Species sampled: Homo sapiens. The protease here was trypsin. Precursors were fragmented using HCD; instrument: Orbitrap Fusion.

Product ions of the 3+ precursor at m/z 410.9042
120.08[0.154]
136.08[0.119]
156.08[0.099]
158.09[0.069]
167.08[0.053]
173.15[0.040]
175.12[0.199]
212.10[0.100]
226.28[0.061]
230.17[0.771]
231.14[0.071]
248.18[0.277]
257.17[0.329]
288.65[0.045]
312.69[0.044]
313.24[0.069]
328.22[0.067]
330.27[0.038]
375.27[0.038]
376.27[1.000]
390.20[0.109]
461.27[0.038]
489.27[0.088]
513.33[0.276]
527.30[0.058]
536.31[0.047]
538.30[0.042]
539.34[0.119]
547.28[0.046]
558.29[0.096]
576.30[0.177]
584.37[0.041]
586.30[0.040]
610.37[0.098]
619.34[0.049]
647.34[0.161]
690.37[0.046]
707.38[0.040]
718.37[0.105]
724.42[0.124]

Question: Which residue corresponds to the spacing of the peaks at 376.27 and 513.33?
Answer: They sit 137.06 apart, and that matches histidine (H) (residue mass 137.06).

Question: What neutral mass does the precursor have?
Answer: 1229.691 Da, obtained as 3 × (m/z − 1.00728).

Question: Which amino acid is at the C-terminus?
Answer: Lysine [K].

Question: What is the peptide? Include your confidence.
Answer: [TMT6plex]-C[Carbamidomethyl]VSAAHK[TMT6plex]
Estimated confidence: 99%

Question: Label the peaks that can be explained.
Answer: {"376.27": "y1", "513.33": "y2", "257.17": "y2(2+)", "584.37": "y3", "390.20": "b1", "489.27": "b2", "576.30": "b3", "647.34": "b4", "718.37": "b5", "724.42": "y5-H2O", "558.29": "b3-H2O", "461.27": "a2", "619.34": "a4", "230.17": "whole tag"}

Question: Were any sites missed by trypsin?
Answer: No, none.